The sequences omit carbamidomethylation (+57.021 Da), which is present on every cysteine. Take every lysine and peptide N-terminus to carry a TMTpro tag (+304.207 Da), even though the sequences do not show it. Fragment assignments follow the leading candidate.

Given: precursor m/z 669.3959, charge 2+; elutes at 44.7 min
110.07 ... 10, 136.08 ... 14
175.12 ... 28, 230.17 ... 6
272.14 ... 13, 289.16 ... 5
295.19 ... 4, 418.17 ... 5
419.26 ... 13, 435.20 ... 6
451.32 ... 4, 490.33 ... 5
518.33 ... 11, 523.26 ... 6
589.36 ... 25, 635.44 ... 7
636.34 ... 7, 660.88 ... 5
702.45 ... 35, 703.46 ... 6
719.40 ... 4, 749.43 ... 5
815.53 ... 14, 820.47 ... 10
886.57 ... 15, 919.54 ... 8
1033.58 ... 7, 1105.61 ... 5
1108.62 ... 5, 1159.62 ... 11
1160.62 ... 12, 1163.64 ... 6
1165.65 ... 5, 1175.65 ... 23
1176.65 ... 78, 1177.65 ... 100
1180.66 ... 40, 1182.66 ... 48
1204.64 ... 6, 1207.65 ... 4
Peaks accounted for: 136.08 -> Imm-Y, 175.12 -> y1, 272.14 -> y2-NH3, 289.16 -> y2, 419.26 -> b1, 435.20 -> y3-NH3, 490.33 -> a2, 518.33 -> b2, 523.26 -> y4, 589.36 -> b3, 636.34 -> y5, 660.88 -> precursor-NH3^2, 702.45 -> b4, 749.43 -> y6, 815.53 -> b5, 820.47 -> y7, 886.57 -> b6, 919.54 -> y8
Call: NVALLAYNR - firm, 99%
Intensity explained: 36% | Bond coverage: 8 of 8 | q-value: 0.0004 | Taxon: Homo sapiens | Observed mass: 1336.777 Da | Stretches of unproven order: none

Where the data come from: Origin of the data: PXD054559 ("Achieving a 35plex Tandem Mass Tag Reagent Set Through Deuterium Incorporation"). Organism(s): Homo sapiens. Sample conditions: material: cells. Enzyme used for proteolysis: trypsin. Note that fragmentation was by HCD.